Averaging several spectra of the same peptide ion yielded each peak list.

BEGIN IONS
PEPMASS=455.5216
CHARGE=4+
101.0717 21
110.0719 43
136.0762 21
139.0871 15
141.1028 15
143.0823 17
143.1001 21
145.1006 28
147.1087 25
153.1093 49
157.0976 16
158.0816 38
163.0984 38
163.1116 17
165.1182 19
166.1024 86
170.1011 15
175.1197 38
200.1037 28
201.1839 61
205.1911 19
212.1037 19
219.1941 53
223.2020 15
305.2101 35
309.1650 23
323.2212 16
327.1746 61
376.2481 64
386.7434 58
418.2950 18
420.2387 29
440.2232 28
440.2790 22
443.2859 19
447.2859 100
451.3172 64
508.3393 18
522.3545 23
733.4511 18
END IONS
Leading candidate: (itraq8)-AAIAAAQANPNAK(itraq8)
Estimated probability: 90%
Calculated monoisotopic mass: 1818.0573 Da
Bond coverage: 5 of 12
Protein: Fumarate reductase flavoprotein subunit (frdA, P00363)
Ions assigned: 101.0717 [immonium Q]; 305.2101 [intact tag]; 376.2481 [b1+]; 447.2859 [b2+]; 451.3172 [y1+]; 522.3545 [y2+]; 733.4511 [y4+]

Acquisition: The sample was sourced from Escherichia coli. Fragmentation | HCD.